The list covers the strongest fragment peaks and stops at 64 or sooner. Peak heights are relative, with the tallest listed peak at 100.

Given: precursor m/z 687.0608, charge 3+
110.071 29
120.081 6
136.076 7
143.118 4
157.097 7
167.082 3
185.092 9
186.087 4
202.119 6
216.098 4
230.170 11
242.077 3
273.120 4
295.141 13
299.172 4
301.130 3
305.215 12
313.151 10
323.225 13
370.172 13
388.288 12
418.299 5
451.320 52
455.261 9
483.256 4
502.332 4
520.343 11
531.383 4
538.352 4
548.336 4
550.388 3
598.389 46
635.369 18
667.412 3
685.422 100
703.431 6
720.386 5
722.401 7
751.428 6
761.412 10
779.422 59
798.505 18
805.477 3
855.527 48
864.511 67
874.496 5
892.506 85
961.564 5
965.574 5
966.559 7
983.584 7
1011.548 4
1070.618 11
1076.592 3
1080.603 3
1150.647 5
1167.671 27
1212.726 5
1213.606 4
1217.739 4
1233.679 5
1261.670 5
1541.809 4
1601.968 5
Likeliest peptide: SK(tmtpro)DSGLPSQGLSFK(tmtpro)
Posterior probability: 0.99
Modifications: a TMTpro tag on K2 and a TMTpro tag on K14
Calculated mass: 2058.1607 Da
Precursor error: -0.0 ppm
Share of listed intensity explained: 81%
Bond coverage: 12 of 13
Protein's organism: Rattus norvegicus
Measured neutral mass: 2058.161 Da
Stretches of unproven order: S1-K2
Identified fragments: F immonium 120.081 | int PS-CO 157.097 | int PS-H2O 167.082 | int PS 185.092 | int QG 186.087 | int SQ 216.098 | int SQG 273.120 | int PSQ-H2O 295.141 | int QGL 299.172 | tag ion 305.215 | int PSQ 313.151 | int PSQG 370.172 | y1 451.320 | int PSQGL 483.256 | b2-H2O 502.332 | b2 520.343 | int K(tmtpro)D 548.336 | y2 598.389 | b3 635.369 | y3-H2O 667.412 | y3 685.422 | b4 722.401 | a5 751.428 | b5-H2O 761.412 | b5 779.422 | y4 798.505 | y5 855.527 | a6 864.511 | b6-H2O 874.496 | b6 892.506 | y6-H2O 965.574 | y6-NH3 966.559 | y6 983.584 | y7 1070.618 | b8 1076.592 | y8-NH3 1150.647 | y8 1167.671 | a10 1233.679 | b10 1261.670

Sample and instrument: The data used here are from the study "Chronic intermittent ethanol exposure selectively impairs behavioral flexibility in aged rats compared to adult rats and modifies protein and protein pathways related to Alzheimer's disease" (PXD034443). The origin of the sample is Rattus norvegicus. The sample: material: hippocampus; time: young adult (8 weeks old at start); tmt mix: ethanol gavage and water gavage rats; fraction: 6. Protease: trypsin. Instrument for these spectra: Q Exactive HF.